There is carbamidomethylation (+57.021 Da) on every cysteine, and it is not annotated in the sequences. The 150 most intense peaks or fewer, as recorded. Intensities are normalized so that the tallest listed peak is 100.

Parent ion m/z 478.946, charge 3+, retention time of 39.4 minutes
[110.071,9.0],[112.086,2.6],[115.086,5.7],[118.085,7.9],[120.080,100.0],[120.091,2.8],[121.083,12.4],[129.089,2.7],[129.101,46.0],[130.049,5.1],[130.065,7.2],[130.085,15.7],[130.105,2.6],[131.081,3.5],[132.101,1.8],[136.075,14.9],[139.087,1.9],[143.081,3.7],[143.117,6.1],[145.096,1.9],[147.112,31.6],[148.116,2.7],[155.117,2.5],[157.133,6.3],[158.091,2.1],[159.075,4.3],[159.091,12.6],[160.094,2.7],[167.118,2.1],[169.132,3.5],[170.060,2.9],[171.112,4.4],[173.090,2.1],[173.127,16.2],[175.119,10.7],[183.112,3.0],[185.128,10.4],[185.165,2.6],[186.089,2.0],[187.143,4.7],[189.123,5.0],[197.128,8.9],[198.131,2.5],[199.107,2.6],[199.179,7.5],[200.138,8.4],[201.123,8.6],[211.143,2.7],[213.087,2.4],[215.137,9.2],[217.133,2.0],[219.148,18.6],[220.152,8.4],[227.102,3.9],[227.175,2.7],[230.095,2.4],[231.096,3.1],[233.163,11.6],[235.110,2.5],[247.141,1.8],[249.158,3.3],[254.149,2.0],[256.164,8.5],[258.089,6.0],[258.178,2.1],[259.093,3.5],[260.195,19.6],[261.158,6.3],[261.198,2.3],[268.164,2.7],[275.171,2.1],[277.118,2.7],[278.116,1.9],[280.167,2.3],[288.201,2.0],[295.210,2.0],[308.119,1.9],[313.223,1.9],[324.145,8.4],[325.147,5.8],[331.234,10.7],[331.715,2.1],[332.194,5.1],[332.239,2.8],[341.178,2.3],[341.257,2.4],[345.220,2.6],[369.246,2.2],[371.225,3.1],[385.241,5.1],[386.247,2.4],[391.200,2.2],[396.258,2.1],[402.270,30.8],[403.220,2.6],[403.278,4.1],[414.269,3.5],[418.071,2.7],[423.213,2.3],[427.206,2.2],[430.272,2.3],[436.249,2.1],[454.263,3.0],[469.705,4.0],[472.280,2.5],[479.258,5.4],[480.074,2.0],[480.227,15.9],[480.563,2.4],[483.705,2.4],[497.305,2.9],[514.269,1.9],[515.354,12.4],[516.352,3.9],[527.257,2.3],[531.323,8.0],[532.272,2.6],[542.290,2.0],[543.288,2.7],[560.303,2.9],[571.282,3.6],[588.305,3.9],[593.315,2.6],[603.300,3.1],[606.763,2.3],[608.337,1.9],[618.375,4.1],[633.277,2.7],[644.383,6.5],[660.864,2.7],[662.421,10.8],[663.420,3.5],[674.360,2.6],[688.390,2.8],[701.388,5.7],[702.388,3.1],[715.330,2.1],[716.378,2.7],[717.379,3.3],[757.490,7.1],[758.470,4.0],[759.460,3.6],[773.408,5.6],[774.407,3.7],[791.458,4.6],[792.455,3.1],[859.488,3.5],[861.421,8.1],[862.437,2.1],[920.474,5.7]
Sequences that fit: {"AKLTTEEFIAAIK": "99%"}
Elemental formula: C66H111N15O20
Monoisotopic mass: 1433.8130 Da
Share of listed intensity explained: 43%
Bond coverage: 10 of 12
Measured neutral mass: 1433.816 Da
Residues the ladder does not order: A1-K2, T5-E6
Peak identities: y1 (147.112), y2 (260.195), y3 (331.234), y4 (402.270), y5 (515.354), y5^2 (258.178), y6 (662.421), y6^2 (331.715), y7 (791.458), b2 (200.138), b3 (313.223), b4 (414.269), b7 (773.408), b8 (920.474), y1-H2O (129.101), y1-NH3 (130.085), y4-NH3 (385.241), b2-NH3 (183.112), b3-H2O (295.210), b4-H2O (396.258), b5-H2O (497.305), b5-H2O^2 (249.158), IAA internal (256.164), FIA internal (332.194), IAAI internal (369.246), Imm-F (120.080), Imm-F iso1 (121.083), y1 iso1 (148.116), y2 iso1 (261.198), y3 iso1 (332.239), y4-NH3 iso1 (386.247), y5 iso1 (516.352), y6 iso1 (663.420), b7 iso1 (774.407), y7 iso1 (792.455)

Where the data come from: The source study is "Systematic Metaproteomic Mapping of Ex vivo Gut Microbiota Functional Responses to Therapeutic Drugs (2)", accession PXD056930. Peptides were generated by digestion with trypsin. Spectra were acquired by HCD fragmentation; the instrument was Orbitrap Exploris 480.